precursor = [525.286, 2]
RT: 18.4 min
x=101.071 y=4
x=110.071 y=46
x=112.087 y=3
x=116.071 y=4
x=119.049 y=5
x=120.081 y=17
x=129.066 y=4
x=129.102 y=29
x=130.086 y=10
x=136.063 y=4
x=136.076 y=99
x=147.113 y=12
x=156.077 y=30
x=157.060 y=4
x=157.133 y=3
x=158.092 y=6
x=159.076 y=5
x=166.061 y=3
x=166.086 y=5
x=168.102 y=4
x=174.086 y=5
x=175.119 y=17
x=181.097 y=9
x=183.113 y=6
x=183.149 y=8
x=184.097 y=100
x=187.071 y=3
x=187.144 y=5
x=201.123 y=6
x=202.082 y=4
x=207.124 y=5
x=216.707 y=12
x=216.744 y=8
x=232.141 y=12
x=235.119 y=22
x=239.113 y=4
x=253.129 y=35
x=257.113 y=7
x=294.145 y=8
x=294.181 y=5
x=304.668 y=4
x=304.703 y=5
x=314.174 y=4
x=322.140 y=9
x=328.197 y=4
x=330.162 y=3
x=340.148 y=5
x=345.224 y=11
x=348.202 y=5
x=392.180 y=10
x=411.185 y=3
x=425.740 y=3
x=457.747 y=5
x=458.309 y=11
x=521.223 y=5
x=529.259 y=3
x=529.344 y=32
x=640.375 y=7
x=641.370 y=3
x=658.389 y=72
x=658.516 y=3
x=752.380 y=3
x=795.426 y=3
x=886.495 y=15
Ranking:
#1 YK[+100.0160]EALLGR	0.99
Modifications: succinylation on K2
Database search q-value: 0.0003
Species: Mus musculus
Observed mass: 1048.557 Da
Labelled peaks: [(175.119, "y1 +R"), (232.141, "y2 +G"), (345.224, "y3 +L"), (458.309, "y4 +L"), (529.344, "y5 +A"), (658.389, "y6 +E"), (886.495, "y7 +K[+100.0160]"), (392.180, "b2 +YK[+100.0160]"), (521.223, "b3 +E"), (158.092, "y1-NH3"), (328.197, "y3-NH3"), (640.375, "y6-H2O"), (641.370, "y6-NH3"), (112.087, "imm(R-NH3)"), (136.076, "imm(Y)")]

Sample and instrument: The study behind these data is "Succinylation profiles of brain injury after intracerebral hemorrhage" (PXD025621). The analysed material came from Mus musculus. Recorded for this sample: strain: C57BL/6; material: brain tissue; treatment: sham (saline injection); time: 3 days after surgery; extract: succinyllysine-enriched peptides. enzyme=trypsin. Fragmentation was carried out by HCD, with Q Exactive HF as the instrument.